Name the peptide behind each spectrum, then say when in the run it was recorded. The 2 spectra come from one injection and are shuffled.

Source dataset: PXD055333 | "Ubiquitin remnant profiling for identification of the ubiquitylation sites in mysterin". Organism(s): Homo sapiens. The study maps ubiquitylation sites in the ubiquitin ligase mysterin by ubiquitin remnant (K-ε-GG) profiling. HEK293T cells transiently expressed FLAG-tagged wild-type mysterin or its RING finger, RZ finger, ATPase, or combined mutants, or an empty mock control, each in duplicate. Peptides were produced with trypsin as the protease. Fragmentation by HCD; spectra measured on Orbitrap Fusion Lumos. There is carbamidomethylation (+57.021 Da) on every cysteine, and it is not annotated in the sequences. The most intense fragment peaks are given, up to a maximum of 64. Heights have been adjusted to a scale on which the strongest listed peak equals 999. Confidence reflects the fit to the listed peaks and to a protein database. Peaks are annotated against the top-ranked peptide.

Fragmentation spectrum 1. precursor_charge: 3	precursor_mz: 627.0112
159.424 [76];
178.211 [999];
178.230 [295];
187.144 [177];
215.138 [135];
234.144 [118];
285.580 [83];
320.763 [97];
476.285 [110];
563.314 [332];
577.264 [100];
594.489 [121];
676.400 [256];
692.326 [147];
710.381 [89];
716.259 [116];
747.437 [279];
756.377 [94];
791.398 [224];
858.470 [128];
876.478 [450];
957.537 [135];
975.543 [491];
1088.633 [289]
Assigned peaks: a2 187.144 | b2 215.138 | y2 234.144 | y3 476.285 | y4 563.314 | y5 676.400 | b6 692.326 | y6 747.437 | b7 791.398 | y7-H2O 858.470 | y7 876.478 | y8-H2O 957.537 | y8 975.543 | y9 1088.633
Leading candidate: LTTDFNVIVEALSK(gg)SK (0.99)
Eluted at 88.2 min

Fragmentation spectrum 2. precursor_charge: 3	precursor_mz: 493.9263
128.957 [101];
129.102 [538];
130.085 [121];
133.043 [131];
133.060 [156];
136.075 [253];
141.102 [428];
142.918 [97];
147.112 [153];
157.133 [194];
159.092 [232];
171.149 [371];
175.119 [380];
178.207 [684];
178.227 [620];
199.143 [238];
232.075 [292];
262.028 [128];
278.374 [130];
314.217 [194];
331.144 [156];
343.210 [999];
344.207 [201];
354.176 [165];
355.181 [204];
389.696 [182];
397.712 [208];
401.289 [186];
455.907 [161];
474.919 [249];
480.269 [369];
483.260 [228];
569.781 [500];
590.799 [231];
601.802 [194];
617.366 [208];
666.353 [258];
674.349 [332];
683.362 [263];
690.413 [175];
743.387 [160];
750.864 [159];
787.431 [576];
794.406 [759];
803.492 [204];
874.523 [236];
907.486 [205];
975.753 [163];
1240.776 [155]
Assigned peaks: immonium C(cam) 133.043 | immonium W 159.092 | y1 175.119 | a2 314.217 | int VAC 331.144 | y3 343.210 | y7++ 397.712 | y4 480.269 | y10++ 569.781 | y5 666.353 | b6 743.387 | y7 794.406 | y8 907.486
Leading candidate: K(gg)VACIGAWHPAR (0.99)
Eluted at 45.1 min